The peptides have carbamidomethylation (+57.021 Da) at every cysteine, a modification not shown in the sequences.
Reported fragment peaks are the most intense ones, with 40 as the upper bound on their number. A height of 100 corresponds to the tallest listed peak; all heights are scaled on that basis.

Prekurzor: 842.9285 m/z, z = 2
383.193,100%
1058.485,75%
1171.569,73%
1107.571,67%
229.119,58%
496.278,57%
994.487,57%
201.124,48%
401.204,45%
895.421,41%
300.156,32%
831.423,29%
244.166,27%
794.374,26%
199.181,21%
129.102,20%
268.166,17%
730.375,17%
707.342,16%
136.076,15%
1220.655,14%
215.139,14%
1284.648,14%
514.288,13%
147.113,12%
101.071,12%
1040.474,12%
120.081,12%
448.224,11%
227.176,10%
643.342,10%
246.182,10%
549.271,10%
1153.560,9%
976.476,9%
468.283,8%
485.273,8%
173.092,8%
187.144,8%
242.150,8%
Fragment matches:
| m/z | ion |
|---|---|
| 383.193 | b4-H2O |
| 1058.485 | y10 |
| 1171.569 | y11 |
| 1107.571 | y11-CH4SO |
| 229.119 | b2 |
| 496.278 | b5-H2O |
| 994.487 | y10-CH4SO |
| 201.124 | a2 |
| 401.204 | b4 |
| 895.421 | y9 |
| 300.156 | b3 |
| 831.423 | y9-CH4SO |
| 244.166 | y2 |
| 794.374 | y8 |
| 199.181 | internal II-CO |
| 129.102 | y1-H2O |
| 730.375 | y8-CH4SO |
| 707.342 | y7 |
| 136.076 | immonium Y |
| 1220.655 | y12-CH4SO |
| 215.139 | internal TI |
| 1284.648 | y12 |
| 514.288 | b5 |
| 147.113 | y1 |
| 1040.474 | y10-H2O |
| 448.224 | y4 |
| 227.176 | internal II |
| 643.342 | y7-CH4SO |
| 549.271 | y5 |
| 1153.560 | y11-H2O |
| 485.273 | y5-CH4SO |
| 173.092 | internal AT |
| 187.144 | internal TI-CO |
Matches:
* DIATIIYTSGTTGM[Oxidation]PK (99%)
Modified residues: oxidation on M14; Elemental formula: C73H121N17O26S; Theoretical neutral mass: 1683.8389 Da; Bond coverage: 12 of 15; Measured neutral mass: 1683.842 Da; Stretches of unproven order: D1-I2, G10-T11, G13-M14

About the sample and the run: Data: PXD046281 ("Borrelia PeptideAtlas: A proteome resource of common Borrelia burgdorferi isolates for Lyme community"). The sample was sourced from Borreliella burgdorferi. Recorded for this sample: run type: fraction series; strain: B31-5A4; extract: total proteome, high pH reversed-phase fractionation; fraction: fraction 10.